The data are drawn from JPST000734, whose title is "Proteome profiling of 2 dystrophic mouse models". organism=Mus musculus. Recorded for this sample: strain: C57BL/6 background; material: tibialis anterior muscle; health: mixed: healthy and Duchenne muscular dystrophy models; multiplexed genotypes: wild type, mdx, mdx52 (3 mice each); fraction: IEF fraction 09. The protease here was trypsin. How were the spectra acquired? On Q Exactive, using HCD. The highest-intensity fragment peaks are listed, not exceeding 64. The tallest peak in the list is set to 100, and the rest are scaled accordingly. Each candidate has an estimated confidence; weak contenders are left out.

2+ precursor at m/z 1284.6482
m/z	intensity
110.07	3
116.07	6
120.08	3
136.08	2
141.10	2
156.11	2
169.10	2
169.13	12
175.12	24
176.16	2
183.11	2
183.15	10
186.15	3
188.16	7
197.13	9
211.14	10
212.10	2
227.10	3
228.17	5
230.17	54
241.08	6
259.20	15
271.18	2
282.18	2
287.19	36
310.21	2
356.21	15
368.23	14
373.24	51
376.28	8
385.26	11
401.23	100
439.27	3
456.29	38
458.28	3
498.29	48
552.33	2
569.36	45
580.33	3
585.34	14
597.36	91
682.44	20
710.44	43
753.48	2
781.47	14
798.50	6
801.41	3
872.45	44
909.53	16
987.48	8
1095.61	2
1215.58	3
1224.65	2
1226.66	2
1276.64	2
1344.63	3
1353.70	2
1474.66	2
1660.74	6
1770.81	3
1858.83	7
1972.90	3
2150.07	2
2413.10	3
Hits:
#1 [TMT6plex]-GNPVIAQWEEVEDASEEAPLR (confidence 0.99)
Calculated mass: 2567.2707 Da
Explained intensity: 88%
Bond coverage: 17 of 20
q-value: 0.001
Source protein: Isoform 2 of Sarcalumenin (Srl, Q7TQ48-1)
Taxon: Mus musculus
Neutral mass: 2567.282 Da
Annotation: 141.10 is internal AP-CO; 169.10 is internal AP; 169.13 is internal PV-CO; 175.12 is y1; 183.15 is internal PL-CO; 197.13 is internal PV; 211.14 is internal PL; 212.10 is internal NP; 230.17 is whole tag; 259.20 is a1; 271.18 is y2-NH3; 282.18 is internal APL; 287.19 is b1; 310.21 is internal PVI; 368.23 is y3-NH3; 373.24 is a2; 385.26 is y3; 401.23 is b2; 439.27 is y4-NH3; 456.29 is y4; 498.29 is b3; 569.36 is a4; 580.33 is b4-NH3; 585.34 is y5; 597.36 is b4; 682.44 is a5; 710.44 is b5; 753.48 is a6; 781.47 is b6; 801.41 is y7; 872.45 is y8; 909.53 is b7; 987.48 is y9; 1095.61 is b8; 1215.58 is y11; 1224.65 is b9; 1344.63 is y12; 1353.70 is b10; 1858.83 is y16